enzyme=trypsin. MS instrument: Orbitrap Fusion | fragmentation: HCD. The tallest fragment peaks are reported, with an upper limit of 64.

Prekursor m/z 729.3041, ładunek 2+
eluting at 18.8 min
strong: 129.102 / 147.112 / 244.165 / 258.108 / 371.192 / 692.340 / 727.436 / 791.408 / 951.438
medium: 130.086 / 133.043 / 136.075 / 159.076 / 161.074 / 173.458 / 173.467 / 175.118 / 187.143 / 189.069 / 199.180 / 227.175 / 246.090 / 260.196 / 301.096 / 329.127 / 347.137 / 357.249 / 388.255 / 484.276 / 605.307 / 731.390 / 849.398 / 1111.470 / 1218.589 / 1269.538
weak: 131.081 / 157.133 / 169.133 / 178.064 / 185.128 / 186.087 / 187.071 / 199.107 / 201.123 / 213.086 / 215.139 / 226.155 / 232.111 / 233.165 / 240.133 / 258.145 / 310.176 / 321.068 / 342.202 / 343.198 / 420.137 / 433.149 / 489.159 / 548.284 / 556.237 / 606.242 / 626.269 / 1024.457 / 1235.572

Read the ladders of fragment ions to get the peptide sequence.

Precursor m/z = 729.3041, charge = 2+, neutral mass = 1456.594 Da.

Reading the y ions from the C-terminus, with water plus a proton (19.018) as the start:
y1 147.112: +128.094 = K
y2 260.196: +113.084 = L/I
y ion 388.255: +128.059 = maybe Q, or A + G; order not shown
y ion 548.284: +160.029 = C(+57.02)
y ion 605.307: +57.023 = G
y ion 692.340: +87.033 = S
y ion 791.408: +99.068 = V
y ion 951.438: +160.030 = C(+57.02)
y ion 1111.470: +160.032 = C(+57.02)
y ion 1269.538: +158.068 = maybe A + S, or G + T; order not shown
Between the last y ion and the whole peptide (MH+): 188.06 = maybe G + M, or S + T; order not shown

In the b series, reading runs from the N-terminus and begins at a proton (1.007):
b2 189.069: +188.062 = maybe G + M, or S + T; order not shown
b3 246.090: +57.021 = G
b4 347.137: +101.047 = T

Together the steps give [188.062]GTC[+57.0215]C[+57.0215]VSGC[+57.0215][128.059]LK, with each open stretch written as its mass. L is written for L/I.

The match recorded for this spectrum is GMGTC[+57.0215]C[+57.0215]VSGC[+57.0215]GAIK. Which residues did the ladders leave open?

188.062 Da is GM, whose residues add up to 188.062.
128.059 Da is GA, whose residues add up to 128.059.
Calculated mass 1456.593 Da; observed 1456.594 Da.

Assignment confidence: 99%
Interpreted peaks: y7 = 692.34 | y9 = 951.44 | y1-H2O = 129.10 | y1 = 147.11 | y8 = 791.41 | y10 = 1111.47 | y6 = 605.31 | a2 = 161.07 | y1-NH3 = 130.09 | y12 = 1269.54 | y4 = 388.26 | y2 = 260.20 | b2 = 189.07 | C(cam) immonium = 133.04 | b4 = 347.14 | b4-H2O = 329.13 | b3 = 246.09 | y5 = 548.28 | y10 2+ = 556.24 | internal-C[+57.0215]C[+57.0215]V = 420.14 | y12-H2O 2+ = 626.27 | b5-H2O = 489.16